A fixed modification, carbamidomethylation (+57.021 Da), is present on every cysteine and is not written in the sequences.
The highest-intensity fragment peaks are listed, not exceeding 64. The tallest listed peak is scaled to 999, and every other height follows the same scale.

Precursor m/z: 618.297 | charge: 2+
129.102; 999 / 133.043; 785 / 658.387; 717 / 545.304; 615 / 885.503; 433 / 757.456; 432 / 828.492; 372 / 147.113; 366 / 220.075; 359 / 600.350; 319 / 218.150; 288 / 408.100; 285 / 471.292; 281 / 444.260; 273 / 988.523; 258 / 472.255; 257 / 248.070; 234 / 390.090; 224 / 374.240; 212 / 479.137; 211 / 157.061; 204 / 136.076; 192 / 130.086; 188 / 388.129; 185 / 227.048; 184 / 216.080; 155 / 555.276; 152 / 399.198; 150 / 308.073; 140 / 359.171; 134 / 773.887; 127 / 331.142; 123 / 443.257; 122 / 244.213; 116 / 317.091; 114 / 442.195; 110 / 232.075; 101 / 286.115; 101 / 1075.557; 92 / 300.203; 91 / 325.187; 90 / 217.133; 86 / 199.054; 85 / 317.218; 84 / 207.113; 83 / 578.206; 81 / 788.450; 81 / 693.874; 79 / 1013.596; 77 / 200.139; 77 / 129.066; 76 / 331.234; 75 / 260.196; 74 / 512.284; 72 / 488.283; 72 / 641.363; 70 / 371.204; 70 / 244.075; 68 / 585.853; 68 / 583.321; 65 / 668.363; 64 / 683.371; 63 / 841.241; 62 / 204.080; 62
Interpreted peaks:
147.113 y1+
260.196 y2+
374.240 y3+
488.283 y4+
545.304 y5+
658.387 y6+
757.456 y7+
828.492 y8+
988.523 y9+
1075.557 y10+
248.070 b2+
408.100 b3+
479.137 b4+
578.206 b5+
129.102 y1-H2O+
130.086 y1-NH3+
641.363 y6-NH3+
390.090 b3-H2O+
133.043 a1+
220.075 a2+
204.080 int CA-CO
232.075 int CA
286.115 int GNN
331.142 int CAV
399.198 int IGNN
Matches: {"CSCAVIGNNIK": 0.99}
Elemental formula: C49H86N16O17S2; Theoretical neutral mass: 1234.5798 Da; Matched intensity: 58%; Cleavages seen: 10 of 10; Measured neutral mass: 1234.579 Da

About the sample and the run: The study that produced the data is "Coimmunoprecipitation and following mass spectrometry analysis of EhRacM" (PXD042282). Sample organism: Entamoeba histolytica HM-1:IMSS. Recorded for this sample: strain: HM-1:IMSS; material: trophozoites; genotype: empty vector (pEhEx-HA mock); treatment: DSP crosslinking; medium: BIS medium; extract: anti-HA co-immunoprecipitation eluate. Cleaved with trypsin. The mass spectrometer used for acquisition was Orbitrap Fusion Lumos.